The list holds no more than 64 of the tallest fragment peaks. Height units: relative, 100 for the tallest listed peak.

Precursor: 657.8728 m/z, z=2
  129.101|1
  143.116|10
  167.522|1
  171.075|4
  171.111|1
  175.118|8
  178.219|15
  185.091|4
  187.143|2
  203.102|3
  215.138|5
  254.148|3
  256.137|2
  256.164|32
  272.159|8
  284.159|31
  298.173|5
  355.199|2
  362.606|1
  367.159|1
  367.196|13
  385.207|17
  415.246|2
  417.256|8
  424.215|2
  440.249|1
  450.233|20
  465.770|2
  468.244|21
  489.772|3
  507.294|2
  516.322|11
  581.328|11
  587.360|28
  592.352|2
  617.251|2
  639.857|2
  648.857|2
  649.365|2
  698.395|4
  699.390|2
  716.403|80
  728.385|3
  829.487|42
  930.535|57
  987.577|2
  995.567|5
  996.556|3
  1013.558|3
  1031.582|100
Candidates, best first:
#1 (+42.01)-AGITTIEAVK(+114.04)R (very high, 99%)
Mods: acetylation on the N-terminus and a diglycine remnant of ubiquitin on K10
Theoretical neutral mass: 1313.7303 Da
Intensity explained: 87%
Backbone bonds with an ion: 9 of 10
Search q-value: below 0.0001
Fragment annotation:
- 175.118: y1 +R
- 417.256: y2 +K(+114.04)
- 516.322: y3 +V
- 587.360: y4 +A
- 716.403: y5 +E
- 829.487: y6 +I
- 415.246: y6(2+)
- 930.535: y7 +T
- 465.770: y7(2+)
- 1031.582: y8 +T
- 171.075: b2 +(+42.01)-AG
- 284.159: b3 +I
- 385.207: b4 +T
- 728.385: b7 +TIE
- 698.395: y5-18
- 1013.558: y8-18
- 507.294: y8-18(2+)
- 367.196: b4-18
- 468.244: b5-18
- 581.328: b6-18
- 256.164: a3
- 648.857: prec-18(2+)
- 143.116: internal GI-28
- 171.111: internal GI
- 185.091: internal TT-18
- 187.143: internal IT-28
- 203.102: internal TT
- 215.138: internal IT
- 254.148: internal GIT-18
- 272.159: internal GIT

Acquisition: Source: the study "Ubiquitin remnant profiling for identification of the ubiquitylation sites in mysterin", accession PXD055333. organism=Homo sapiens. Enzyme: trypsin. Instrument and fragmentation method: Orbitrap Fusion Lumos, HCD.